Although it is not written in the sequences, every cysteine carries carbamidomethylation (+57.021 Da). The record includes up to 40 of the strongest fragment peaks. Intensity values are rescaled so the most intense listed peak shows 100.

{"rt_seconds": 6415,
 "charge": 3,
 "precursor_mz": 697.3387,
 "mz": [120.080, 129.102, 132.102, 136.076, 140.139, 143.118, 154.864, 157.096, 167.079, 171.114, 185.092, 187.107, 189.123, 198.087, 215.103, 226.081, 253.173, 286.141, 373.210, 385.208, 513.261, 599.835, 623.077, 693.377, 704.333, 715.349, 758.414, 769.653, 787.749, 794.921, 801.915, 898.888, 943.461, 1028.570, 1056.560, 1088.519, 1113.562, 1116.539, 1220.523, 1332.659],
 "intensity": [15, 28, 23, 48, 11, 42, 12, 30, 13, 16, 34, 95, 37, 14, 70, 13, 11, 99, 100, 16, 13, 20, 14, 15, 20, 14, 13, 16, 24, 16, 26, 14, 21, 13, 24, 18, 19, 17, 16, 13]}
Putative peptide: DVAVLCRELGCGAASGTPSGI, fairly high, 90%
Modifications: only the fixed ones | Chemical formula: C85H144N26O31S2 | Calculated mass: 2088.9932 Da | Error: +0.5 ppm | Intensity explained: 55% | Protein: CD5 antigen-like (CD5L, O43866) | Protein positions: 57-77 | Taxon: Homo sapiens | Observed mass: 2088.994 Da | Specificity: one end was not made by the enzyme | Residues whose order the peaks leave open: D1-V2, L5-E8, C11-T17, P18-S19
Fragment assignments: 132.102 y1; 157.096 int(PS-28); 171.114 y2-18; 185.092 int(PS); 187.107 a2; 189.123 y2; 215.103 b2; 286.141 b3; 373.210 y4; 385.208 b4; 513.261 y6-18; 943.461 b8; 1056.560 b9; 1113.562 b10

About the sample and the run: Taxon: Homo sapiens. Sample conditions: material: L-PRF conditioned medium; extract: conditioned medium, 3 kDa ultrafiltration. The sample was digested using trypsin. The measurements used LTQ Orbitrap Elite as the mass spectrometer and HCD for fragmentation.